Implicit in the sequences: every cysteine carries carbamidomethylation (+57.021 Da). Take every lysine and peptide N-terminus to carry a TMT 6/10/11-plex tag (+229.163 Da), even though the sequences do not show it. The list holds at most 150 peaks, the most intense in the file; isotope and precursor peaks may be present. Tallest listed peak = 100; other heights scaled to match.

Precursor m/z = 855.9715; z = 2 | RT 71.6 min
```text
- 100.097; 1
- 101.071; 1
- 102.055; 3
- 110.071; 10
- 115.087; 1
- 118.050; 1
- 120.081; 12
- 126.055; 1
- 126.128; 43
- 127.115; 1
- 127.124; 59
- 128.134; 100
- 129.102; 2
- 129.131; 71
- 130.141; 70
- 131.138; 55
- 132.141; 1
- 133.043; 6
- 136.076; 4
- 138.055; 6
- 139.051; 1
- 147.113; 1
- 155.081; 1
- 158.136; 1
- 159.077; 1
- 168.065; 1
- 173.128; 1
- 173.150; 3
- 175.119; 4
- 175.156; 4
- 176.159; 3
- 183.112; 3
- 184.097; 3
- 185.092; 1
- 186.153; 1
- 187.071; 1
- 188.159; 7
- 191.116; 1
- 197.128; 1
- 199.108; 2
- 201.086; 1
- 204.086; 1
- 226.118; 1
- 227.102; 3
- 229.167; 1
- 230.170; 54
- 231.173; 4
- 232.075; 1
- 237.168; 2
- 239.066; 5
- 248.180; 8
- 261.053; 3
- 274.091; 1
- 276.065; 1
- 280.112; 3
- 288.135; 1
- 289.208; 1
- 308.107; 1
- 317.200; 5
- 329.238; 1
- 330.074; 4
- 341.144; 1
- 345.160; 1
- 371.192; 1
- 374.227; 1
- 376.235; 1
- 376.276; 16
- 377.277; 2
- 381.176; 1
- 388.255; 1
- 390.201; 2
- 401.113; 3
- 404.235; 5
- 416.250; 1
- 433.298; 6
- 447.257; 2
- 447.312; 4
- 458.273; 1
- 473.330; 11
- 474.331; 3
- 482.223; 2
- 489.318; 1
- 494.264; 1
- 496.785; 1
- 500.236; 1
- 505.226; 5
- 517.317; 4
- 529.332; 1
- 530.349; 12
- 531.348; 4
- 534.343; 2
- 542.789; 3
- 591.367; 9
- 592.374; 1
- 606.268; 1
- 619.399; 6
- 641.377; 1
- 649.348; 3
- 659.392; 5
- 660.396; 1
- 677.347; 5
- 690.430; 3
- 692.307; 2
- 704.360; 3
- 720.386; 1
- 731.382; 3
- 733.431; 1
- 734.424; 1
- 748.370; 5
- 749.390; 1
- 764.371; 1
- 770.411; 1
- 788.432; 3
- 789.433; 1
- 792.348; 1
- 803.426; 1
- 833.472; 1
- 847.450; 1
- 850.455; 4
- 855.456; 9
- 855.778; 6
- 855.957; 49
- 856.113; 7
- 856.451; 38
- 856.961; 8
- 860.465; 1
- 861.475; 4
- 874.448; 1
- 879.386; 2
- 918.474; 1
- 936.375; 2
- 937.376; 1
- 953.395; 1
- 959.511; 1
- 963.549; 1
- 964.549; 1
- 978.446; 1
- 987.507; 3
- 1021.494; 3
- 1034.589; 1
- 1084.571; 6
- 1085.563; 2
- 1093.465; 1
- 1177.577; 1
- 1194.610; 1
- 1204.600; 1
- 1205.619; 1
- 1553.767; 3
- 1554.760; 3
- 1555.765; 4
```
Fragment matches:
376.276	y1
447.312	y2
534.343	y3
591.367	y4
690.430	y5
850.455	y6
963.549	y7
1034.589	y8
1194.610	y9
317.200	b1
404.235	b2
517.317	b3
677.347	b4
748.370	b5
861.475	b6
1021.494	b7
1177.577	b9
289.208	a1
376.235	a2
489.318	a3
649.348	a4
720.386	a5
833.472	a6
847.450	prec-NH3²⁺
133.043	imm. C(cam)
230.170	cleaved tag
126.128	tag reporter
127.124	tag reporter
128.134	tag reporter
129.131	tag reporter
130.141	tag reporter
131.138	tag reporter
132.141	tag reporter isotope
231.173	cleaved tag isotope
377.277	y1 isotope
592.374	y4 isotope
Suggested sequence: SSLCALCVGSAK, very likely, 90%
Modified residues: only the fixed ones
Chemical formula: C66[13C]8H129N17[15N]2O22S2
Calculated mass: 1709.9210 Da
Precursor error: +4.3 ppm
Intensity explained: 60%
Backbone bonds with an ion: 11 of 11
Protein match: Serotransferrin (TF, A0ABI7XZV6)
Organism: Felis catus
Order taken from the database: none

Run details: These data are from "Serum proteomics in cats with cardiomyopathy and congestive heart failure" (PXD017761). Sample from Felis catus. The sample: material: serum. The proteins underwent trypsin digestion. The mass spectrometer was Q Exactive.